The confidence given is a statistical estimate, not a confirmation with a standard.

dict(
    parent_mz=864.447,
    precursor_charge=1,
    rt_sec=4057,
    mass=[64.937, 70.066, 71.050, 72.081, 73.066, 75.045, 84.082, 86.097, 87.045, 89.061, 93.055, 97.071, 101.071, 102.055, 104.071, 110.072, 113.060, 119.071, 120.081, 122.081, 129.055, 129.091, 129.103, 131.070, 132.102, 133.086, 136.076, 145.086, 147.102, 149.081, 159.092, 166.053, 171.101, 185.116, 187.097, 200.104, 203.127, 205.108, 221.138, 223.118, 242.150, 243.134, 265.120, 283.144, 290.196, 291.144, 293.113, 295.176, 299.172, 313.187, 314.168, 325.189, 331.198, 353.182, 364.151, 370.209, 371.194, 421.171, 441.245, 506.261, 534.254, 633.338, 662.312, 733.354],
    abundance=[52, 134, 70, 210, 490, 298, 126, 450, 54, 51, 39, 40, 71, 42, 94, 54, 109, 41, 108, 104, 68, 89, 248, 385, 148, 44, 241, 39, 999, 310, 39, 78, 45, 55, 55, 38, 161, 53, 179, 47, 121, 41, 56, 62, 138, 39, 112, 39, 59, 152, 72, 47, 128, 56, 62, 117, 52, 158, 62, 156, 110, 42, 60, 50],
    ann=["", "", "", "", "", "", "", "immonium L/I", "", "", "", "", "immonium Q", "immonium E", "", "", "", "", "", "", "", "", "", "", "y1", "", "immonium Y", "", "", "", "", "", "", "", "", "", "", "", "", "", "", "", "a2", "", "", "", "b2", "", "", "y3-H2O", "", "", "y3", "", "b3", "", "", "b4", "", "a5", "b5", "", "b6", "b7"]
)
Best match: YEAGIQAL
Assignment confidence: secure
Alternatives: n/a
Molecular formula: C39H61N9O13 | Theoretical neutral mass: 863.4389 Da | Intensity explained: 25% | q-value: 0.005 | From protein: Neurabin-2 (PPP1R9B, Q96SB3) | Position in protein: 23-30 | Taxon: Homo sapiens | Precursor neutral mass: 863.440 Da | Order not fixed by the main ion series: Y1-E2

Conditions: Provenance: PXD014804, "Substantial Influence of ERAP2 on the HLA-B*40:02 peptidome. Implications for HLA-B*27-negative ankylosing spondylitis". The sample under study is from Homo sapiens. Conditions of this sample: strain: HMy2.C1R transfected with HLA-B*40:02; material: B lymphoblastoid cells; extract: HLA class I-bound peptides (W6/32 immunoaffinity, acid elution). Peptides analyzed as is, no protease digest. Which instrument and fragmentation? Q Exactive and HCD.